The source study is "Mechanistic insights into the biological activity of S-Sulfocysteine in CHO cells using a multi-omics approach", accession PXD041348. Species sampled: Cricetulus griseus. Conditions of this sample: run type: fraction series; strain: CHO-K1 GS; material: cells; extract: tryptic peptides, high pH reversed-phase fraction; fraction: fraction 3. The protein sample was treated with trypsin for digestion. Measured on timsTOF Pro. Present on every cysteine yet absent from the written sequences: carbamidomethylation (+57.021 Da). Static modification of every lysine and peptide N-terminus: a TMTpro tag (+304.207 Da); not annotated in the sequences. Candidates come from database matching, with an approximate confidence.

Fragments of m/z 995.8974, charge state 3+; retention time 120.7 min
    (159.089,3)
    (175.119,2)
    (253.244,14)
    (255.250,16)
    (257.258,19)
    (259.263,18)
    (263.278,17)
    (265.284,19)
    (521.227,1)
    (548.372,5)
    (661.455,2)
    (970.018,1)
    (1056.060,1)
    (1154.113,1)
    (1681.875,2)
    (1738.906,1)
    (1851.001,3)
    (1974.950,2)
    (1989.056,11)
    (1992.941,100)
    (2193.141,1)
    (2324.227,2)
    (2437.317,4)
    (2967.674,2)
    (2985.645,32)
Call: DQQKDTEVEGLSATTLLPK
Estimated confidence: 0.90
PTMs: only the fixed ones
Molecular formula: C112[13C]21H224N26[15N]6O43
Calculated mass: 2984.6852 Da
Bond coverage: 6 of 18
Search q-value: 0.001
Source protein: PRA1 family protein (Rabac1, A0A8C2MWC7)
Protein positions: 6-24
Organism: Cricetulus griseus
Precursor neutral mass: 2984.670 Da
Order not shown by the fragments: D1-E9, L11-S12, A13-T14, T15-L16, P18-K19
Explained peaks: 548.372 [y2], 661.455 [y3], 1681.875 [b9], 1738.906 [b10], 970.018 [b12++], 1056.060 [b14++], 1154.113 [b16-H2O++]